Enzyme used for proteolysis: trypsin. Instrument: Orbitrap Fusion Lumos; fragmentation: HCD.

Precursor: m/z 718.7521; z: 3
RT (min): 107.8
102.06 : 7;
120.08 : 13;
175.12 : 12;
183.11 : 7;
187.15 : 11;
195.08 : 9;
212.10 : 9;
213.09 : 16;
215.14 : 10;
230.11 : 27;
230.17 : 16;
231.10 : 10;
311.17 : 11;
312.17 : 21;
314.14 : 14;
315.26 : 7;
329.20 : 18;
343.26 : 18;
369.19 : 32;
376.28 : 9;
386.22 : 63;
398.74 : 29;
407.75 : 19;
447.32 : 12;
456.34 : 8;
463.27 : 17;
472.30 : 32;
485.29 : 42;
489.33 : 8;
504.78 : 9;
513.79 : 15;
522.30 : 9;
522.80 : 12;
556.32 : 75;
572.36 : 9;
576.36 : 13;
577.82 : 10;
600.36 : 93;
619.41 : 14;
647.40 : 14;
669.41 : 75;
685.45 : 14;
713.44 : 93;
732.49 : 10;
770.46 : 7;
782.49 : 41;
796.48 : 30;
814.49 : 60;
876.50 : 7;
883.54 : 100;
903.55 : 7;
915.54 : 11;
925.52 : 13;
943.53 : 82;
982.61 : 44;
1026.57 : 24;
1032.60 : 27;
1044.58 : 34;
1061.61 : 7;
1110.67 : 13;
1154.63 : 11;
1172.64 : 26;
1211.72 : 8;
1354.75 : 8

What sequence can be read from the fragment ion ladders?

The neutral mass is 2153.234 Da for the 3+ precursor at m/z 718.7521.

The y series is read from the C-terminus and starts from water plus a proton (19.018):
y1 175.12: +156.10 = R
y3 329.20: +154.08 = a gap that may be G + P (this step gives no order)
y4 386.22: +57.02 = G
y5 485.29: +99.07 = V
y6 556.32: +71.03 = A
y7 669.41: +113.09 = L/I
y8 782.49: +113.08 = L/I
y9 883.54: +101.05 = T
y10 982.61: +99.07 = V
y11 1110.67: +128.06 = Q
y12 1211.72: +101.05 = T
The whole peptide (MH+) lies 942.52 above the last y ion, matching residues left unassigned

b-ion ladder, read starting at the N-terminus, from a single proton (1.007):
b1 343.26: +342.25 = L/I with the terminal +229.16
b2 472.30: +129.04 = E
b3 600.36: +128.06 = Q
b4 713.44: +113.08 = L/I
b5 814.49: +101.05 = T
b6 943.53: +129.04 = E
b7 1044.58: +101.05 = T
b8 1172.64: +128.06 = Q

That gives (tmt)-LEQLTETQVTLLAVG[gap 154.08]R; these steps do not settle the rest. L stands for leucine or isoleucine, which have the same mass.

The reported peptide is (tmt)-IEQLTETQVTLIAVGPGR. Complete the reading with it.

Gap 154.08 -> PG (154.074)
The whole peptide comes to 2153.226 Da, against 2153.234 measured.

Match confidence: 0.99
Marked peaks:
883.54,y9
600.36,b3
713.44,b4
943.53,b6
556.32,y6
669.41,y7
386.22,y4
814.49,b5
982.61,y10
485.29,y5
782.49,y8
1044.58,b7
369.19,y4-NH3
472.30,b2
796.48,b5-H2O
230.11,internal TQ
1172.64,b8
1026.57,b7-H2O
312.17,y3-NH3
343.26,b1
329.20,y3
213.09,internal TE-H2O
230.17,tag ion
685.45,a4
1110.67,y11
925.52,b6-H2O
175.12,y1
1154.63,b8-H2O
915.54,a6
187.15,internal LT-CO
311.17,internal VGPG
215.14,internal LT
231.10,internal TE
212.10,internal GPG
572.36,a3
1354.75,b10-H2O
1211.72,y12
102.06,E immonium
315.26,a1